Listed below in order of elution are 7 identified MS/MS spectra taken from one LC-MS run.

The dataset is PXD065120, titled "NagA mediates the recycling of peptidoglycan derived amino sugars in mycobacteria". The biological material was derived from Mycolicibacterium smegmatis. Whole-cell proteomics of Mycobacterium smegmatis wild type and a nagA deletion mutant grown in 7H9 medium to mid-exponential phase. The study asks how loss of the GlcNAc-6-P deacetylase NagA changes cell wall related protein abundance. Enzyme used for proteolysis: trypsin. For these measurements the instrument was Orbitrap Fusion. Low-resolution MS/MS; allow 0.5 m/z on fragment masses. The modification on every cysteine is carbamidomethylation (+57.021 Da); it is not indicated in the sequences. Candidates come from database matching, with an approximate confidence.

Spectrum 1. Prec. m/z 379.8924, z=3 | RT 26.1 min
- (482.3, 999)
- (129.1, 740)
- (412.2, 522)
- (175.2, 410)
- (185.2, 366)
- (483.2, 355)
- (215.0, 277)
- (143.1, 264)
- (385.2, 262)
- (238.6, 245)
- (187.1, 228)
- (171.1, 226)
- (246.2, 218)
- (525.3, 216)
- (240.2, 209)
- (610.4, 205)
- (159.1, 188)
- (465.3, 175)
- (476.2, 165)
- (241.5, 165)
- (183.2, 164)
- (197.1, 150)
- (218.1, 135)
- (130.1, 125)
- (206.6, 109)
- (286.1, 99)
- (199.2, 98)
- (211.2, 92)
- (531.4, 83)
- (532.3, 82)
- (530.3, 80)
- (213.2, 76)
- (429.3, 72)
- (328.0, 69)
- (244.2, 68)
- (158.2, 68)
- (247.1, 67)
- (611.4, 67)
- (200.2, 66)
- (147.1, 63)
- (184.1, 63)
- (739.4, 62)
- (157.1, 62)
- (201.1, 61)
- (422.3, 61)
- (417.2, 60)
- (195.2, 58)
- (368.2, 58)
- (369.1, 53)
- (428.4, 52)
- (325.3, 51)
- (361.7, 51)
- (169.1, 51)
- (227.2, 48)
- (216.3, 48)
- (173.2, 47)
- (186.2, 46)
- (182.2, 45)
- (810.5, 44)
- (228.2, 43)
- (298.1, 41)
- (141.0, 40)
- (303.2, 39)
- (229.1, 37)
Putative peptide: IVDAEKPPLR, probability 99%
Intensity explained: 34%
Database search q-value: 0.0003
Organism: Mycolicibacterium smegmatis
Fragment assignments: 157.1 -> y1-H2O+; 175.2 -> y1+; 185.2 -> a2+; 195.2 -> b2-H2O+; 213.2 -> b2+; 328.0 -> b3+; 385.2 -> y3+; 465.3 -> y4-NH3+; 482.3 -> y4+; 483.2 -> y4+ isotope; 610.4 -> y5+; 611.4 -> y5+ isotope; 739.4 -> y6+; 810.5 -> y7+

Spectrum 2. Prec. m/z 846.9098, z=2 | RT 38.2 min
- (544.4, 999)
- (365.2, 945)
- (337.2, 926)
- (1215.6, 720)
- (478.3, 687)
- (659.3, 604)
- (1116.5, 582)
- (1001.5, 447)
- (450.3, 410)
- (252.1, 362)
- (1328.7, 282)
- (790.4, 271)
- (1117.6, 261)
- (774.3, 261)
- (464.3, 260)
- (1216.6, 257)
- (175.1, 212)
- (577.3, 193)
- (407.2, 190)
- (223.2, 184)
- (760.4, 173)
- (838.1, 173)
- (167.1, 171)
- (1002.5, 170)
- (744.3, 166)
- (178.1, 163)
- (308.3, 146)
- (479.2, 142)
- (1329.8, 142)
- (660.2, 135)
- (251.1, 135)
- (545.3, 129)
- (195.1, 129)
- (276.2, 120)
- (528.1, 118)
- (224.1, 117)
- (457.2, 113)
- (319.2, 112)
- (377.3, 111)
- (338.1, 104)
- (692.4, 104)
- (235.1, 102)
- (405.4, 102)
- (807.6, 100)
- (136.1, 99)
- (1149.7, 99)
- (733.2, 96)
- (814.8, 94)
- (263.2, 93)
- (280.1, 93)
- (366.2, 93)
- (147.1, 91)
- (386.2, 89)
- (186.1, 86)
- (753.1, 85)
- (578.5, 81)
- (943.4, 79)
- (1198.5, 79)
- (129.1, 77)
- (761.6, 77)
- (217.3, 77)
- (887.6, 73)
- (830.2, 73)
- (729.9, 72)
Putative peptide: IGGHLVDNIDDHMTR, probability 99%
Intensity explained: 70%
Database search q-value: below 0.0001
Organism: Mycolicibacterium smegmatis
Fragment assignments: 175.1 -> y1+; 276.2 -> y2+; 337.2 -> a4+; 365.2 -> b4+; 366.2 -> b4+ isotope; 407.2 -> y3+; 450.3 -> a5+; 478.3 -> b5+; 479.2 -> b5+ isotope; 544.4 -> y4+; 545.3 -> y4+ isotope; 577.3 -> b6+; 578.5 -> b6+ isotope; 659.3 -> y5+; 660.2 -> y5+ isotope; 692.4 -> b7+; 774.3 -> y6+; 790.4 -> y14++; 838.1 -> precursor-H2O++; 887.6 -> y7+; 1001.5 -> y8+; 1002.5 -> y8+ isotope; 1116.5 -> y9+; 1117.6 -> y9+ isotope; 1198.5 -> y10-NH3+; 1215.6 -> y10+; 1216.6 -> y10+ isotope; 1328.7 -> y11+; 1329.8 -> y11+ isotope

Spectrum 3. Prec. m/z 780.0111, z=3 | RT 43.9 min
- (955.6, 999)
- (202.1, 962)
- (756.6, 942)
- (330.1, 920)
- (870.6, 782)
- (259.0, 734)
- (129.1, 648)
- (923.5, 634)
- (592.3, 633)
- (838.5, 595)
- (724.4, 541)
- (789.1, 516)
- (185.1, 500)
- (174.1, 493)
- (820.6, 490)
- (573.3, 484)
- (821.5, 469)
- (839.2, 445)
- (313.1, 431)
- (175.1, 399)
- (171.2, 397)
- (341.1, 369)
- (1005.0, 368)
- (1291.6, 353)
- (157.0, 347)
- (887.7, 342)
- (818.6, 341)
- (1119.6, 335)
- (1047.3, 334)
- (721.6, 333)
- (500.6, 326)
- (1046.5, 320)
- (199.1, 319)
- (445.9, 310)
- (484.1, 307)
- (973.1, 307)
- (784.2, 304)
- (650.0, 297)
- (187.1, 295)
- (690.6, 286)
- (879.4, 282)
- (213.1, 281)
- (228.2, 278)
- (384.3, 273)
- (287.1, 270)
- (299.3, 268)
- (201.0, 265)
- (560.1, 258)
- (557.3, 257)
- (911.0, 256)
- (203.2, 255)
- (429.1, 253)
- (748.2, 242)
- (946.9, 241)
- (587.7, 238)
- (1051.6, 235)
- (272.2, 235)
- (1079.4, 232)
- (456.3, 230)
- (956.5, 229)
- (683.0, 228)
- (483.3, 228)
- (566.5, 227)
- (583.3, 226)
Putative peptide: NSGAVAVVEGVGDHGCEYM[Oxidation]TGGR, probability 99%
Intensity explained: 35%
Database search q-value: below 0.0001
Fragment assignments: 157.0 -> y1-H2O+; 174.1 -> a2+; 202.1 -> b2+; 259.0 -> b3+; 272.2 -> y3-NH3+; 330.1 -> b4+; 429.1 -> b5+; 483.3 -> b6-NH3+ or b11-H2O++; 592.3 -> y10++; 650.0 -> y11++; 756.6 -> y14++; 870.6 -> y16++; 911.0 -> y17-H2O++; 955.6 -> y18++; 1005.0 -> y19++; 1046.5 -> y9+

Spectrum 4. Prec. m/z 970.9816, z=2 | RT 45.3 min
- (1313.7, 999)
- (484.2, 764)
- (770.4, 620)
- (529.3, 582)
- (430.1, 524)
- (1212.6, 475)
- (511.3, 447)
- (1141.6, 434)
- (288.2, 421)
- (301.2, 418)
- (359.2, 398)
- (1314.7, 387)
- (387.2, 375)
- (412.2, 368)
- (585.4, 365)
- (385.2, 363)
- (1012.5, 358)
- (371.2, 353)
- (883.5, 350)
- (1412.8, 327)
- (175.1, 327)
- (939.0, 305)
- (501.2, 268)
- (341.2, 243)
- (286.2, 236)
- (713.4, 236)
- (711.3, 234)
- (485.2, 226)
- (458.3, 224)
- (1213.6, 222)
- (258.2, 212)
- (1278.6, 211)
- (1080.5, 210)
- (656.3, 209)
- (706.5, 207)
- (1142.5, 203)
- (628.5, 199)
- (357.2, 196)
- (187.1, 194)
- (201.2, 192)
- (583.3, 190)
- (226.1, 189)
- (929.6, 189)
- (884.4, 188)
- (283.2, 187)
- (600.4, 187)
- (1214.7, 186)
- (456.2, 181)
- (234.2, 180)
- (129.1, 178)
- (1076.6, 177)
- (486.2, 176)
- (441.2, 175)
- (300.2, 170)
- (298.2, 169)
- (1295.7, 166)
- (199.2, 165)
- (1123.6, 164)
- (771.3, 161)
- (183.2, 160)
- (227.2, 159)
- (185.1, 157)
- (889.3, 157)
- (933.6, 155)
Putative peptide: AATGEVVTAEELGGGDLHSK, probability 99%
Intensity explained: 61%
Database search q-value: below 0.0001
Organism: Mycolicibacterium smegmatis
Fragment assignments: 129.1 -> y1-H2O+; 226.1 -> b3-H2O+; 234.2 -> y2+; 283.2 -> b4-H2O+; 301.2 -> b4+; 371.2 -> y3+; 412.2 -> b5-H2O+; 430.1 -> b5+; 484.2 -> y4+; 485.2 -> y4+ isotope; 501.2 -> a6+; 511.3 -> b6-H2O+; 529.3 -> b6+; 600.4 -> a7+; 628.5 -> b7+; 656.3 -> y6+; 711.3 -> b8-H2O+; 713.4 -> y7+; 770.4 -> y8+; 771.3 -> y8+ isotope; 883.5 -> y9+; 884.4 -> y9+ isotope; 929.6 -> b10+; 1012.5 -> y10+; 1123.6 -> y11-H2O+; 1141.6 -> y11+; 1142.5 -> y11+ isotope; 1212.6 -> y12+; 1213.6 -> y12+ isotope; 1295.7 -> y13-H2O+; 1313.7 -> y13+; 1314.7 -> y13+ isotope; 1412.8 -> y14+

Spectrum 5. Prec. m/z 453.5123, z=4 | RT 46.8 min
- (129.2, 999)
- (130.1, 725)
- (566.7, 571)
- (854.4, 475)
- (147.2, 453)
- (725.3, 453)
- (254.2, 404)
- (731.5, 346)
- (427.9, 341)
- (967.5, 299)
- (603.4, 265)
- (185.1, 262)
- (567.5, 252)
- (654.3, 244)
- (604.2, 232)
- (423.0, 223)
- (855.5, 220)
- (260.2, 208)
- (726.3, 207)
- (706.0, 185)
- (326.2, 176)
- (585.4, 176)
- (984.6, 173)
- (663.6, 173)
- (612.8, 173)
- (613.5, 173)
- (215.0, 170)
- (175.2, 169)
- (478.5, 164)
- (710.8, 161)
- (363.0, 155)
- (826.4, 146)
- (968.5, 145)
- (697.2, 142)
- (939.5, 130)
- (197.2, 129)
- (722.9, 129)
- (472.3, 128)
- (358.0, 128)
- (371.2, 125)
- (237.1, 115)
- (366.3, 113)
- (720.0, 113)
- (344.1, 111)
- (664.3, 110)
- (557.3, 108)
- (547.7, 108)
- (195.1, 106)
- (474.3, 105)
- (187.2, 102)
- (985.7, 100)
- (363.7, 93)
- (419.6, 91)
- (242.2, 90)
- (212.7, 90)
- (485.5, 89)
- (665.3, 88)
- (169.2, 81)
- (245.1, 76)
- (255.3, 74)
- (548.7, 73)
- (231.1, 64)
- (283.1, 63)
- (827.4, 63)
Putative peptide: LPRPTTGDELKETLLK, probability 99%
Intensity explained: 34%
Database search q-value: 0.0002
Organism: Mycolicibacterium smegmatis
Fragment assignments: 129.2 -> y1-H2O+; 147.2 -> y1+; 187.2 -> y3++; 260.2 -> y2+; 283.1 -> b5++; 366.3 -> y6++; 423.0 -> y7++; 474.3 -> y4+; 566.7 -> y15+++; 585.4 -> y5-H2O+; 603.4 -> y5+; 720.0 -> b13++; 722.9 -> y13++; 731.5 -> y6+; 967.5 -> b9+; 968.5 -> b9+ isotope

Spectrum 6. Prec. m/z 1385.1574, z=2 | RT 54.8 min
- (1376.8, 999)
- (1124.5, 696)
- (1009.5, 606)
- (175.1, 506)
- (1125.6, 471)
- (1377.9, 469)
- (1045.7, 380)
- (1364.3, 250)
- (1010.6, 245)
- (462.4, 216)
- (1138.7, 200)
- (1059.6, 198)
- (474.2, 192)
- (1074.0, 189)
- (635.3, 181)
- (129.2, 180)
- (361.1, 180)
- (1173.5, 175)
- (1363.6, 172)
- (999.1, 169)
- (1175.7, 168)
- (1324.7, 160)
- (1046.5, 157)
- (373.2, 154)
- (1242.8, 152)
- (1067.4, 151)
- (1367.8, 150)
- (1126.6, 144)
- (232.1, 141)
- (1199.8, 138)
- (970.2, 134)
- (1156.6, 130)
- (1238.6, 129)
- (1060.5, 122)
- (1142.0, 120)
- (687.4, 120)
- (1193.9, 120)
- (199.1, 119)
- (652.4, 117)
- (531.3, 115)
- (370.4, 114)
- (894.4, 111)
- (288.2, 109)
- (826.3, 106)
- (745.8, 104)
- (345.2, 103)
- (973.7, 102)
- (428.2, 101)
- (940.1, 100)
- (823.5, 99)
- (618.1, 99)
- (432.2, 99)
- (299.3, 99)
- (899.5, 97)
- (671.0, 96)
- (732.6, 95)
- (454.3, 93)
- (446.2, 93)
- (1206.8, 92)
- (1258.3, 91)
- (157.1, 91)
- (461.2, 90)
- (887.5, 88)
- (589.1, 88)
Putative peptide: RSETFTTADDNQPSVQIQVYQGER, probability 90%
Intensity explained: 36%
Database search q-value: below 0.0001
Organism: Mycolicibacterium smegmatis
Fragment assignments: 129.2 -> a1+; 157.1 -> y1-H2O+; 175.1 -> y1+; 345.2 -> a3+; 361.1 -> y3+; 373.2 -> b3+; 446.2 -> a4+; 474.2 -> b4+; 635.3 -> y5-NH3+; 652.4 -> y5+; 732.6 -> b13++; 823.5 -> b7+; 894.4 -> b8+; 1009.5 -> b9+; 1010.6 -> b9+ isotope; 1124.5 -> b10+; 1125.6 -> b10+ isotope; 1238.6 -> b11+

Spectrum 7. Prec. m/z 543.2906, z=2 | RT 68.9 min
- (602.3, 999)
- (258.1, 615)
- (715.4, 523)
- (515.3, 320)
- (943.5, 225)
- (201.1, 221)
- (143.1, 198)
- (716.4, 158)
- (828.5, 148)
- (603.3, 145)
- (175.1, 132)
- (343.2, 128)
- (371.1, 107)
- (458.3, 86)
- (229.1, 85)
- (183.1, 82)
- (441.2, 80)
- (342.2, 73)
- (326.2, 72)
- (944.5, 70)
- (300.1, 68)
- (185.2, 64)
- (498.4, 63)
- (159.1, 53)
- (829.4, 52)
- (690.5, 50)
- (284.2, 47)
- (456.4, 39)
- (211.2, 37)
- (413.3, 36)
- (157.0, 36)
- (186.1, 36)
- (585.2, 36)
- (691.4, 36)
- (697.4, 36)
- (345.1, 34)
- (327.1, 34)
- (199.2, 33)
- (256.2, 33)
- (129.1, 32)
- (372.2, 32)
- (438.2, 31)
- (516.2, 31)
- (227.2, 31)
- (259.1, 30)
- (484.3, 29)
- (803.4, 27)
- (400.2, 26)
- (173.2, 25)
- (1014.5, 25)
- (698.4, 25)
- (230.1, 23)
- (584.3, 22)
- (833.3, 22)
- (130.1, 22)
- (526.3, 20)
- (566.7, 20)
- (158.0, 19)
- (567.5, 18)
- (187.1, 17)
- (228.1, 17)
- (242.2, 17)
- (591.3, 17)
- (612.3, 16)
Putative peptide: AADLLSGPWR, probability 99%
Intensity explained: 72%
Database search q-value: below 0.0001
Organism: Mycolicibacterium smegmatis
Fragment assignments: 143.1 -> b2+; 157.0 -> y1-H2O+; 159.1 -> immonium W; 175.1 -> y1+; 258.1 -> b3+; 343.2 -> a4+ or y2-H2O+; 371.1 -> b4+; 372.2 -> b4+ isotope; 441.2 -> y3-NH3+; 458.3 -> y3+; 484.3 -> b5+; 515.3 -> y4+; 516.2 -> y4+ isotope; 584.3 -> y5-H2O+; 585.2 -> y5-NH3+; 602.3 -> y5+; 603.3 -> y5+ isotope; 715.4 -> y6+; 716.4 -> y6+ isotope; 828.5 -> y7+; 829.4 -> y7+ isotope; 943.5 -> y8+; 944.5 -> y8+ isotope; 1014.5 -> y9+